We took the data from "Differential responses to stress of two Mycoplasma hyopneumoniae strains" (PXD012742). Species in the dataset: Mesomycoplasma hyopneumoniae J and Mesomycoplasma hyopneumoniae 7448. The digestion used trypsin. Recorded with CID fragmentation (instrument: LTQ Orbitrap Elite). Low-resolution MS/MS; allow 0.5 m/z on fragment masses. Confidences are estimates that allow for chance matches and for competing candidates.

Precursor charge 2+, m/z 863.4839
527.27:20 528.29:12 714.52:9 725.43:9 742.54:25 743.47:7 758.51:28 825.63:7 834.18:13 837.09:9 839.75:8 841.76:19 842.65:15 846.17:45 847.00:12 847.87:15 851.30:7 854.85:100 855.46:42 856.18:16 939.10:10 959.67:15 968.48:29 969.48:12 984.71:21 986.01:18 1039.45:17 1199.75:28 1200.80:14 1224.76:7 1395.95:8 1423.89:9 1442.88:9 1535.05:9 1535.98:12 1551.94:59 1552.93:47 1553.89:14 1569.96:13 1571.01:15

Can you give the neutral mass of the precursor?
1724.953 Da = 2 × (m/z − 1.00728).

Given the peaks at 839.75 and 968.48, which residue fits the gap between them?
Spacing 128.73 -> glutamate (E), residue mass 129.04.

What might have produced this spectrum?
RQLETNPEAIASIKR [99%]

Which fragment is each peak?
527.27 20 b4
528.29 12 none
714.52 9 a6
725.43 9 b6-NH3
742.54 25 b6
743.47 7 b6 iso1
758.51 28 y7
825.63 7 none
834.18 13 none
837.09 9 none
839.75 8 b7
841.76 19 none
842.65 15 none
846.17 45 none
847.00 12 none
847.87 15 none
851.30 7 none
854.85 100 precursor-H2O^2
855.46 42 precursor-NH3^2
856.18 16 none
939.10 10 none
959.67 15 none
968.48 29 b8
969.48 12 b8 iso1
984.71 21 y9
986.01 18 none
1039.45 17 b9
1199.75 28 y11
1200.80 14 y11 iso1
1224.76 7 none
1395.95 8 none
1423.89 9 b13
1442.88 9 none
1535.05 9 none
1535.98 12 none
1551.94 59 b14
1552.93 47 b14 iso1
1553.89 14 none
1569.96 13 y14
1571.01 15 y14 iso1

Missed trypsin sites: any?
No cut occurred after R1 and K14, so the count is 2.